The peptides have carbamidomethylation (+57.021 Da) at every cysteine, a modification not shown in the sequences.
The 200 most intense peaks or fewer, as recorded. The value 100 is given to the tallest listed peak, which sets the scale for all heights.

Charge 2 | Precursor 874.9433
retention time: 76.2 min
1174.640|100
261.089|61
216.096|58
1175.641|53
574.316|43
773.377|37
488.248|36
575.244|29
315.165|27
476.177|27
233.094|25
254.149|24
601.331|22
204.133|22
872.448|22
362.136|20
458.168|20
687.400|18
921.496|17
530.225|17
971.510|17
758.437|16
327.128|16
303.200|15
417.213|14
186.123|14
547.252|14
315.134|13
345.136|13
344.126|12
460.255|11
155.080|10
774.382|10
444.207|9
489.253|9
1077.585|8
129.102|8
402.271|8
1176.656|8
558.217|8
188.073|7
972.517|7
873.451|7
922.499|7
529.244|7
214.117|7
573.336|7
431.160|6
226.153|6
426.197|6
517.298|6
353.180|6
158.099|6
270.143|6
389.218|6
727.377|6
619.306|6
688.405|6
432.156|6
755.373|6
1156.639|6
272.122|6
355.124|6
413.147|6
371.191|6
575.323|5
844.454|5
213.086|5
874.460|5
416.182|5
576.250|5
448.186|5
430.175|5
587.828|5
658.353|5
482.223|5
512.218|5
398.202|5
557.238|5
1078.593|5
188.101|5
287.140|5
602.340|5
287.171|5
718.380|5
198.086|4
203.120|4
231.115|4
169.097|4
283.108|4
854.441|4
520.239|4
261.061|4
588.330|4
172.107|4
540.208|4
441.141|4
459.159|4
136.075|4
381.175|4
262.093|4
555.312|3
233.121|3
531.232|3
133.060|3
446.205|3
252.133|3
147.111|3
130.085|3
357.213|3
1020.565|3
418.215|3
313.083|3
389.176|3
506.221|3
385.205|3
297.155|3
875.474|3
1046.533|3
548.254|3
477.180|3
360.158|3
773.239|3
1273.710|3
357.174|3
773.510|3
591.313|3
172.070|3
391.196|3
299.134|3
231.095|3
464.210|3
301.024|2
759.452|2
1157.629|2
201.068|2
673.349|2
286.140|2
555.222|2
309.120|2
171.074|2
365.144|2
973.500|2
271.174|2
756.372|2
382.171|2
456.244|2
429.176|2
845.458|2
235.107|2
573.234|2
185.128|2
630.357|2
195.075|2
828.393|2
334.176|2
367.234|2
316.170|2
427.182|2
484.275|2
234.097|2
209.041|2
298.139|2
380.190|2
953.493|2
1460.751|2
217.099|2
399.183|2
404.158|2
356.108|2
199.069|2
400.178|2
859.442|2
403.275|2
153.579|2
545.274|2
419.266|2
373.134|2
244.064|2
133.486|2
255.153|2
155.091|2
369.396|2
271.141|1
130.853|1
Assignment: METNVPGVYAIGDVVGK - 99%
Calculated monoisotopic mass: 1747.8815 Da | Precursor error: -5.4 ppm | Cleavages seen: 15 of 16 | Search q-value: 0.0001 | Source protein: Dihydrolipoyl dehydrogenase (lpd, A0A0K2GBB3) | Residues: 297-313
Matched peaks: 129.102: y1-H2O+, 130.085: y1-NH3+, 136.075: imm. Y, 147.111: y1+, 155.080: internal PG, 185.128: internal AI, 186.123: y2-H2O+, 188.101: internal TN-CO, 198.086: internal TN-H2O, 204.133: y2+, 213.086: internal ET-H2O, 214.117: internal NV, 216.096: internal TN, 217.099: internal TN M+1, 231.095: internal ET, 233.094: a2+, 234.097: a2+ M+1, 235.107: internal YA, 254.149: internal VPG, 255.153: internal VPG M+1, 261.089: b2+, 262.093: b2+ M+1, 272.122: internal GDV, 286.140: internal IGD, 297.155: internal TNV-H2O, 303.200: y3+, 315.165: internal TNV, 316.170: internal TNV M+1, 327.128: internal ETN-H2O, 334.176: internal VYA, 344.126: b3-H2O+, 345.136: internal ETN, 357.174: internal AIGD, 362.136: b3+, 371.191: internal GDVV, 385.205: internal IGDV, 391.196: internal GVYA, 402.271: y4+, 403.275: y4+ M+1, 417.213: internal PGVY, 418.215: internal PGVY M+1, 444.207: internal ETNV, 448.186: a4+, 458.168: b4-H2O+, 476.177: b4+, 477.180: b4+ M+1, 488.248: internal PGVYA, 489.253: internal PGVYA M+1, 517.298: y5+, 547.252: a5+, 548.254: a5+ M+1, 557.238: b5-H2O+, 558.217: b5-NH3+, 574.316: y6+, 575.244: b5+, 575.323: y6+ M+1, 576.250: b5+ M+1, 587.828: y12++, 588.330: y12++ M+1, 601.331: internal PGVYAI, 602.340: internal PGVYAI M+1, 687.400: y7+, 688.405: y7+ M+1, 758.437: y8+, 828.393: b8+, 921.496: y9+, 922.499: y9+ M+1, 1020.565: y10+, 1077.585: y11+, 1078.593: y11+ M+1, 1156.639: y12-H2O+, 1174.640: y12+, 1175.641: y12+ M+1, 1273.710: y13+

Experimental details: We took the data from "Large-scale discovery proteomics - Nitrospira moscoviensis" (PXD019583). This one is from Nitrospira moscoviensis. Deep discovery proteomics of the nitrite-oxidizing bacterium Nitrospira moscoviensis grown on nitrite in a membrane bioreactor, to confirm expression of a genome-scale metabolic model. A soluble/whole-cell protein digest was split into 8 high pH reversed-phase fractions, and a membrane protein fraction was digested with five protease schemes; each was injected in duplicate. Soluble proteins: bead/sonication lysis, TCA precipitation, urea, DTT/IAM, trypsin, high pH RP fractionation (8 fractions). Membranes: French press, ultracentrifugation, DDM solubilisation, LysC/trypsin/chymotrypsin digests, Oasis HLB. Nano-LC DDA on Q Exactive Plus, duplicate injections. Sample conditions: run type: fraction series; strain: M-1; genome: NZ_CP011801.1; material: cells; medium: NOB mineral salts medium with nitrite; setting: membrane bioreactor, steady state; extract: soluble protein fraction, high pH reversed-phase fractionated; fraction: high pH fraction 4. The proteins had been digested by trypsin.